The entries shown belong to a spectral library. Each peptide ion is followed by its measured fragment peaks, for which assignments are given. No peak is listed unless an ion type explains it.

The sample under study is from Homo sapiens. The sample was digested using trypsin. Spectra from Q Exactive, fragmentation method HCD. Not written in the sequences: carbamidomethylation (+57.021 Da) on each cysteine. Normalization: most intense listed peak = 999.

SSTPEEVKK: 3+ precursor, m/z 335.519
70.066/834 immonium P
72.081/150 immonium V
74.061/370 y1++
84.045/429 immonium E-H2O
84.082/680 immonium K-NH3
102.056/304 immonium E
129.103/761 y1-H2O
130.087/215 y1-NH3
147.078/517 a2
147.115/619 y1
175.072/216 b2
187.643/144 y3++
307.685/89 y5-H2O++
365.215/999 y6++
415.739/94 y7++
416.241/100 y7++ isotope
503.327/121 y4
632.369/191 y5
729.421/266 y6
Conf.: secure